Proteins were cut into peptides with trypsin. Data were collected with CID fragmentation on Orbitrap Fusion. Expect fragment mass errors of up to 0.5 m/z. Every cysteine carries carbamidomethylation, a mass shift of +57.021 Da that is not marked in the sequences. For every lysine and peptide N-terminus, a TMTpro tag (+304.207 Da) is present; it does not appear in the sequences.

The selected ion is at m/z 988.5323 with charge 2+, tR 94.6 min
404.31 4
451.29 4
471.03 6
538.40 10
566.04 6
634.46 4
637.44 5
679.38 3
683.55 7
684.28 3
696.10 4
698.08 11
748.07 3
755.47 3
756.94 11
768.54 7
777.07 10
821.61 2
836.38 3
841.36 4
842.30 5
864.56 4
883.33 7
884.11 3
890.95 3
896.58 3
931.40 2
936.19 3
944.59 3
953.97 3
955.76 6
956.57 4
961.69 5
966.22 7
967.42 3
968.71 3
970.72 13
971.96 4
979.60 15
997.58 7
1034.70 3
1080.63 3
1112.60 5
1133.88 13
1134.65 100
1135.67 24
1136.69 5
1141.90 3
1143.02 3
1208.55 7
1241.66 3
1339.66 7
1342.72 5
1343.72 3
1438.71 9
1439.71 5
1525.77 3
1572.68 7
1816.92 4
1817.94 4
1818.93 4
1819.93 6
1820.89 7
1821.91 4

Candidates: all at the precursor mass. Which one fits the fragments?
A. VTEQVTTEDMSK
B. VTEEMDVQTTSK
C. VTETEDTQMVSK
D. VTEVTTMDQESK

Best fit: C

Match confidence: 99%
Peak labels: b1 = 404.31, y1 = 451.29, y2 = 538.40, b3 = 634.46, y3 = 637.44, y4 = 768.54, b5 = 864.56, y5 = 896.58, y6 = 997.58, b7 = 1080.63, y7 = 1112.60, b8 = 1208.55, y8 = 1241.66, b9 = 1339.66, y9 = 1342.72, y9 iso1 = 1343.72, b10 = 1438.71, b10 iso1 = 1439.71, b11 = 1525.77